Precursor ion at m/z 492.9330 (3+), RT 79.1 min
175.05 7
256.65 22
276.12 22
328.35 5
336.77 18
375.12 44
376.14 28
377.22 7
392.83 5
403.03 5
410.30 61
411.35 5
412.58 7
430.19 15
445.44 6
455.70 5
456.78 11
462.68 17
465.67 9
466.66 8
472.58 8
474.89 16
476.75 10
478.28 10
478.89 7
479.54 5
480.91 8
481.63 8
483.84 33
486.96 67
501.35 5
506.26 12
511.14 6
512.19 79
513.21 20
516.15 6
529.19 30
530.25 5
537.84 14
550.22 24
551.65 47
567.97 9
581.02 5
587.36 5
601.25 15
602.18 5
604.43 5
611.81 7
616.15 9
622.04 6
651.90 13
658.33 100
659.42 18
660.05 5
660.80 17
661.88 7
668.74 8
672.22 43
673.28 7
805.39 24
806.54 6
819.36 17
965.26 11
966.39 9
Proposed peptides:
- (+229.16)-ISVEFC(+57.02)HVTR (99%)
PTMs: a TMT 6/10/11-plex tag on the N-terminus and carbamidomethylation on C6; Share of listed intensity explained: 67%; Cleavages seen: 9 of 9; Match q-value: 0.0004; Protein match: Vacuolar protein sorting-associated protein 53 homolog (Vps53, Q8CCB4); Order not shown by the fragments: none
Peak identities: 175.05: y1, 256.65: y4 2+, 276.12: y2, 336.77: y5 2+, 375.12: y3, 410.30: y6 2+, 430.19: b2, 465.67: y7-H2O 2+, 474.89: y7 2+, 486.96: precursor-H2O 3+, 501.35: a3, 512.19: y4, 513.21: y4 13C, 529.19: b3, 530.25: b3 13C, 551.65: b7 2+, 567.97: y9 2+, 601.25: b8 2+, 651.90: b9 2+, 658.33: b4, 659.42: b4 13C, 672.22: y5, 673.28: y5 13C, 805.39: b5, 806.54: b5 13C, 819.36: y6

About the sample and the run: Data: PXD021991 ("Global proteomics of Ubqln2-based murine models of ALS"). The study's record names Homo sapiens and Mus musculus. The sample: material: hippocampus; tmt channels: Ubqln2 knockout and wild type littermates mixed; method: TMT10-plex SPS-MS3, Orbitrap Fusion; fraction: 10. Peptides were generated by digestion with trypsin. For these spectra the fragmentation method was CID. Fragments were measured at unit resolution, so match them within 0.5 m/z.